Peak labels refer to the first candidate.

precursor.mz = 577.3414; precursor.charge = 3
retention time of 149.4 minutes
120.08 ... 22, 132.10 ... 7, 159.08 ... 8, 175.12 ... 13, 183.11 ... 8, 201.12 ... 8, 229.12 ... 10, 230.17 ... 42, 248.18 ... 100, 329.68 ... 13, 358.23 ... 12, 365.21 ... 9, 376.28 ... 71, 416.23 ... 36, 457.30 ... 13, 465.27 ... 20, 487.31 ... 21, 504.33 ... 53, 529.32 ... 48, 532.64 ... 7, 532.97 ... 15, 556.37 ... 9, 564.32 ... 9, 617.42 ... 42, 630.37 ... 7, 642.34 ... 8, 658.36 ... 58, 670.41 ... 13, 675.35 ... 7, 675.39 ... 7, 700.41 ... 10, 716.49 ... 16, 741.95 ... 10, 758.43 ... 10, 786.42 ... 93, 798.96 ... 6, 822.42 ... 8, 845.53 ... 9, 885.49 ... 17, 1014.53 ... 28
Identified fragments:
376.28	y1
504.33	y2
617.42	y3
716.49	y4
845.53	y5
416.23	b2
529.32	b3
658.36	b4
786.42	b5
885.49	b6
1014.53	b7
487.31	y2-NH3
630.37	a4
758.43	a5
201.12	DL-CO internal
229.12	DL internal
230.17	whole tag
Proposed peptide: [+229.1629]-ADLEQVEVLQK[+229.1629]
Confidence: 0.99
Mods: a TMT 6/10/11-plex tag on the N-terminus and a TMT 6/10/11-plex tag on K11
Molecular formula: C71[13C]8H134N16[15N]2O24
Precursor error: -0.2 ppm
Bonds covered: 9 of 10
Protein's organism: Homo sapiens
Measured neutral mass: 1729.002 Da
Specificity: one end was not made by the enzyme
Stretches of unproven order: A1-D2

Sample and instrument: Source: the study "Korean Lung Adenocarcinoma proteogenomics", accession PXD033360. Sample: Homo sapiens. Experimental condition: material: lung tissue; clinical group: never-smoker lung adenocarcinoma without EGFR or ALK alteration; extract: tryptic peptides, high-pH reversed-phase fraction, global proteome; fraction: 7. The sample was digested using trypsin. These are HCD spectra acquired on Q Exactive.